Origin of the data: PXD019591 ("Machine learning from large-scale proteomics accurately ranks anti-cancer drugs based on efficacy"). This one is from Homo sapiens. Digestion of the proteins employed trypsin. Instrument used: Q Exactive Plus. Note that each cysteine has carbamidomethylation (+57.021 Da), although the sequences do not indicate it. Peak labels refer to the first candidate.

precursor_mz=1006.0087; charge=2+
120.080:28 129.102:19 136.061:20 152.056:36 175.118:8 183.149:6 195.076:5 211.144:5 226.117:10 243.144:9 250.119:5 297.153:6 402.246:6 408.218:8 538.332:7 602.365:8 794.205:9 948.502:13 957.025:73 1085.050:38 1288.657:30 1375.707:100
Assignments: y1 +R at 175.118; y3 +LN at 402.246; y5 +SI at 602.365; y11 at 1288.657; y12 +S at 1375.707; b2 +KN at 243.144; b2-NH3 at 226.117; b5-H3PO4 at 538.332; parent-H3PO4++ at 957.025
Proposed sequence: KNS[Phospho]LISSLEEEVSILNR (confidence 90%)
PTMs: phosphorylation on S3
Chemical formula: C82H144N23O33P
Bonds covered: 6 of 16
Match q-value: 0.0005
Observed mass: 2010.003 Da